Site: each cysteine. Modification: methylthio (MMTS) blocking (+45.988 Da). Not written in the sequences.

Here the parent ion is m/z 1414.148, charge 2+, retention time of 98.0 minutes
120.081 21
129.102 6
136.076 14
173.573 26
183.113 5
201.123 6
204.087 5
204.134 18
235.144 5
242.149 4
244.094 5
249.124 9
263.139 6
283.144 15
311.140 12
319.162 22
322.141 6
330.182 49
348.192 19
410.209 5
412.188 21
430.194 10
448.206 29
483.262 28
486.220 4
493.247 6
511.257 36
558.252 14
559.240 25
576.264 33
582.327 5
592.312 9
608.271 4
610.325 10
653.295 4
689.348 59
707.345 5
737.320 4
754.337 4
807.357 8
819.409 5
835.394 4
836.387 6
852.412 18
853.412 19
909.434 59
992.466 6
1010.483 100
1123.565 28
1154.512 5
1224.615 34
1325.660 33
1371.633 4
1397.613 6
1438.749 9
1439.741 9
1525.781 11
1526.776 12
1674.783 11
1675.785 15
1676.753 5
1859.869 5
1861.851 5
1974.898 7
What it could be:
1. VTFYVNEN(+0.98)GQCSLTTITGYLQEDGK, 85%
2. VTFYVNENGQCSLTTITGYLQEDGK isolated at M+1, 10%
Mods: deamidation on N8 | Formula: C122H187N29O44S2 | Matched intensity: 91% | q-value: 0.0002 | Protein's organism: Mus musculus
Peaks accounted for for the first candidate:
| m/z | ion |
|---|---|
| 120.081 | immonium F |
| 129.102 | y1-18 |
| 136.076 | immonium Y |
| 183.113 | b2-18 |
| 201.123 | b2 |
| 204.134 | y2 |
| 235.144 | internal YV-28 |
| 242.149 | internal LQ |
| 244.094 | internal NE |
| 249.124 | internal TF |
| 263.139 | internal YV |
| 283.144 | internal FY-28 |
| 311.140 | internal FY |
| 319.162 | y3 |
| 322.141 | internal TGY |
| 330.182 | b3-18 |
| 348.192 | b3 |
| 410.209 | internal FYV |
| 412.188 | internal TFY |
| 430.194 | y4-18 |
| 448.206 | y4 |
| 483.262 | a4 |
| 486.220 | internal LQED |
| 493.247 | b4-18 |
| 511.257 | b4 |
| 558.252 | y5-18 |
| 559.240 | y5-17 |
| 576.264 | y5 |
| 582.327 | a5 |
| 592.312 | b5-18 |
| 610.325 | b5 |
| 689.348 | y6 |
| 707.345 | b6-17 |
| 835.394 | b7-18 |
| 836.387 | b7-17 |
| 852.412 | y7 |
| 853.412 | b7 |
| 909.434 | y8 |
| 992.466 | y9-18 |
| 1010.483 | y9 |
| 1123.565 | y10 |
| 1224.615 | y11 |
| 1325.660 | y12 |
| 1438.749 | y13 |
| 1439.741 | y13 M+1 |
| 1525.781 | y14 |
| 1526.776 | y14 M+1 |
| 1674.783 | y15 |
| 1675.785 | y15 M+1 |
| 1859.869 | y17 |
| 1974.898 | y18 |

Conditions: Sample species: Mus musculus. Experimental condition: material: lacrimal gland; strain: NOR/LtJ (NOD-derived); health: Sjögren's disease model (dry eye); time: 38 weeks of age; extract: urea lysate, S-Trap tryptic digest. Digestion: trypsin. Tandem mass spectra were obtained on Orbitrap Fusion ETD by means of HCD fragmentation.